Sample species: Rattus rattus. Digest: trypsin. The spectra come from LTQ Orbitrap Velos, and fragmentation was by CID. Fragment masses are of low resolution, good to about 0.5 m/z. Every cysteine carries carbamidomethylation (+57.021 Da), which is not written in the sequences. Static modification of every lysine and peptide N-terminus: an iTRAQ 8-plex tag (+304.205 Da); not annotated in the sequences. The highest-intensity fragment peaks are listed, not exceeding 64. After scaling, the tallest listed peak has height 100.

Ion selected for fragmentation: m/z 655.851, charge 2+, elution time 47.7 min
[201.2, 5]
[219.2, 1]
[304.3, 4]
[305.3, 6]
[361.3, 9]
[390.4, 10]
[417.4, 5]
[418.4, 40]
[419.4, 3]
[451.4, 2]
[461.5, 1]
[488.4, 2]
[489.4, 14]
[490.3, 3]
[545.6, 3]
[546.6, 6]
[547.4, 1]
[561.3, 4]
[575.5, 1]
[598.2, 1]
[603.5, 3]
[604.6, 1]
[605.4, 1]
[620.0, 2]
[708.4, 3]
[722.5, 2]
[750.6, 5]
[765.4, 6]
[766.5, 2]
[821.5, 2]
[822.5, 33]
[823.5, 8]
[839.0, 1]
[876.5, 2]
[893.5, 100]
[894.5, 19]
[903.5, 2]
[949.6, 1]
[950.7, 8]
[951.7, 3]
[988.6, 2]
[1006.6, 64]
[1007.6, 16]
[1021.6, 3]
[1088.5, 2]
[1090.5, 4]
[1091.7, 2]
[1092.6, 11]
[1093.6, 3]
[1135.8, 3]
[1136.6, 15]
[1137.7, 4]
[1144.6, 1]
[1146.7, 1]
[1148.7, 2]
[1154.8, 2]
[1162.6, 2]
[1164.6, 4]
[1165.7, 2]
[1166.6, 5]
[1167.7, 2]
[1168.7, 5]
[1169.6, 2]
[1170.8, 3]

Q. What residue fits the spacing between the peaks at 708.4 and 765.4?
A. Observed 57.0, residue mass 57.0, matched to glycine (G).

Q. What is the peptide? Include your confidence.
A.
- IAGGFAEADR (0.99)

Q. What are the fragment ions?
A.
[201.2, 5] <?>
[219.2, 1] <?>
[304.3, 4] <?>
[305.3, 6] <?>
[361.3, 9] <y3+>
[390.4, 10] <a1+>
[417.4, 5] <?>
[418.4, 40] <b1+>
[419.4, 3] <b1+ 13C>
[451.4, 2] <?>
[461.5, 1] <?>
[488.4, 2] <?>
[489.4, 14] <b2+>
[490.3, 3] <y4+>
[545.6, 3] <?>
[546.6, 6] <b3+>
[547.4, 1] <?>
[561.3, 4] <y5+>
[575.5, 1] <?>
[598.2, 1] <?>
[603.5, 3] <b4+>
[604.6, 1] <b4+ 13C>
[605.4, 1] <?>
[620.0, 2] <?>
[708.4, 3] <y6+>
[722.5, 2] <?>
[750.6, 5] <b5+>
[765.4, 6] <y7+>
[766.5, 2] <y7+ 13C>
[821.5, 2] <b6+>
[822.5, 33] <y8+>
[823.5, 8] <y8+ 13C>
[839.0, 1] <?>
[876.5, 2] <?>
[893.5, 100] <y9+>
[894.5, 19] <y9+ 13C>
[903.5, 2] <?>
[949.6, 1] <?>
[950.7, 8] <b7+>
[951.7, 3] <b7+ 13C>
[988.6, 2] <?>
[1006.6, 64] <?>
[1007.6, 16] <?>
[1021.6, 3] <b8+>
[1088.5, 2] <?>
[1090.5, 4] <?>
[1091.7, 2] <?>
[1092.6, 11] <?>
[1093.6, 3] <?>
[1135.8, 3] <?>
[1136.6, 15] <b9+>
[1137.7, 4] <b9+ 13C>
[1144.6, 1] <?>
[1146.7, 1] <?>
[1148.7, 2] <?>
[1154.8, 2] <?>
[1162.6, 2] <?>
[1164.6, 4] <?>
[1165.7, 2] <?>
[1166.6, 5] <?>
[1167.7, 2] <?>
[1168.7, 5] <?>
[1169.6, 2] <?>
[1170.8, 3] <?>

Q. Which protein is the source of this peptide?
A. Proprotein convertase subtilisin/kexin type 5 (Pcsk5, P41413, Rattus norvegicus), residues 45 to 54.

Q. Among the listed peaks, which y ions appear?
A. y3, y4, y5, y6, y7, y8 and y9.

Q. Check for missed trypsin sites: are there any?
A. Missed cleavages: none.

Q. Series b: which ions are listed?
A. b1, b2, b3, b4, b5, b6, b7, b8 and b9.